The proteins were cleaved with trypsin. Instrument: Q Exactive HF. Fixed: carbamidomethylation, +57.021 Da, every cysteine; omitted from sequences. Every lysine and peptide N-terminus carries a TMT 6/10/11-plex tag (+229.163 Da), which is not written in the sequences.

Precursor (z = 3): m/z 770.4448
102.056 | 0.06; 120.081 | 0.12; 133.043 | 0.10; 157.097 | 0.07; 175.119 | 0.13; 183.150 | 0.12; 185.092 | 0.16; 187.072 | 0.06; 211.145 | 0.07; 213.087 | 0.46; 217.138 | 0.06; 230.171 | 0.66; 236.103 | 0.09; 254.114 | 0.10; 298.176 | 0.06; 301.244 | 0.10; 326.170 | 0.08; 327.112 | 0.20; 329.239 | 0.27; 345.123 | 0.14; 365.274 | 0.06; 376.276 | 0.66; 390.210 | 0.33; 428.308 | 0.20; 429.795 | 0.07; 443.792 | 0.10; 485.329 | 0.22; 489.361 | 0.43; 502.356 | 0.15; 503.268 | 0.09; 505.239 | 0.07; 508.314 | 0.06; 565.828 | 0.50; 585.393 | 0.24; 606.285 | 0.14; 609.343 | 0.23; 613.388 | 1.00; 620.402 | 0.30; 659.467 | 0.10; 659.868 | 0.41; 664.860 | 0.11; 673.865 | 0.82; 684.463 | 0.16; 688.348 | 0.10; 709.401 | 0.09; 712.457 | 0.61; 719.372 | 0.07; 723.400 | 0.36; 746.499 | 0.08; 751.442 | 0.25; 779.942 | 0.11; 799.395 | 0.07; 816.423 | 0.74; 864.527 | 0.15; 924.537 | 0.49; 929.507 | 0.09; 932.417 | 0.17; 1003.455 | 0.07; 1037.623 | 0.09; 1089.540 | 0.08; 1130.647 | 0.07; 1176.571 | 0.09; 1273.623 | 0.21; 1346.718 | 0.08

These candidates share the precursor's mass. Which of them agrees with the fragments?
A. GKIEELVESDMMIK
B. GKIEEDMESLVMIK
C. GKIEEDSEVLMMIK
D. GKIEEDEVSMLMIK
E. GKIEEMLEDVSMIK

C
Match counts for b and y ions: 7 for A, 7 for B, 14 for C, 9 for D and 5 for E.

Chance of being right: 0.99
Peak assignments: 376.276 = y1; 489.361 = y2; 620.402 = y3; 751.442 = y4; 864.527 = y5; 443.792 = b4^2; 508.314 = b5^2; 1130.647 = b6; 565.828 = b6^2; 609.343 = b7^2; 1346.718 = b8; 673.865 = b8^2; 723.400 = b9^2; 779.942 = b10^2; 664.860 = b8-H2O^2; 102.056 = immonium E; 230.171 = intact tag
Likely co-fragmented peptide: VVGQVPDLPSCLPLTDNTR [z=3] - 175.119 = y1; 390.210 = y3; 428.308 = b2; 485.329 = b3; 505.239 = y4; 606.285 = y5; 613.388 = b4; 712.457 = b5; 719.372 = y6; 816.423 = y7; 924.537 = b7; 929.507 = y8; 1037.623 = b8; 1089.540 = y9; 1176.571 = y10; 1273.623 = y11